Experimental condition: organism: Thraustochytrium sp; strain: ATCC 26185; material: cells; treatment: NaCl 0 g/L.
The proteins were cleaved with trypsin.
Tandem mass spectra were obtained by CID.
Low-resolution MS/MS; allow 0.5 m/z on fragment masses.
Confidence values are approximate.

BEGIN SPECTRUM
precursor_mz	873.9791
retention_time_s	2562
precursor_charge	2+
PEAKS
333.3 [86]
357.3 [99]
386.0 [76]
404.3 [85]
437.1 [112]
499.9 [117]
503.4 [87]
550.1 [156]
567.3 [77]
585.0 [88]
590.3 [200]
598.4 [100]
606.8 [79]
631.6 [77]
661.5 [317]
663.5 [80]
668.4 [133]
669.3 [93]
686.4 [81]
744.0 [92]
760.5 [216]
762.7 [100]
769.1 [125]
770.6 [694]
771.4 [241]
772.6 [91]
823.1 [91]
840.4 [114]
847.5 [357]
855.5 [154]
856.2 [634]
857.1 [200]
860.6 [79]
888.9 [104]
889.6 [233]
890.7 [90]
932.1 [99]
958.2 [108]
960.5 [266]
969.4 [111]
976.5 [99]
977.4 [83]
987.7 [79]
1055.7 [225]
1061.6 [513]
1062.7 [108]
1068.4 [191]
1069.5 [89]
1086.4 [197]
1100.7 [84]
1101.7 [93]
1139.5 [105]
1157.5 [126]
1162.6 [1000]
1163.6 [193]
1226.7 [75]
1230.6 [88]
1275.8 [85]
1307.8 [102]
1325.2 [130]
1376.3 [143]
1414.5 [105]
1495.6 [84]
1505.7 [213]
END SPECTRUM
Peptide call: QLETLTTAEVASVAVSK
Estimated probability: 99%
Other contenders: nothing close
Modified residues: none
Cleavages seen: 12 of 16
Termini: one end was not made by the enzyme
Labelled peaks:
* 333.3 = y3
* 386.0 = y4-18
* 404.3 = y4
* 503.4 = y5
* 567.3 = b5-18
* 590.3 = y6
* 661.5 = y7
* 668.4 = b6-18
* 686.4 = b6
* 760.5 = y8
* 840.4 = b8-18
* 889.6 = y9
* 890.7 = y9 iso1
* 960.5 = y10
* 969.4 = b9-18
* 987.7 = b9
* 1061.6 = y11
* 1062.7 = y11 iso1
* 1068.4 = b10-18
* 1086.4 = b10
* 1139.5 = b11-18
* 1157.5 = b11
* 1162.6 = y12
* 1163.6 = y12 iso1
* 1226.7 = b12-18
* 1275.8 = y13
* 1505.7 = y15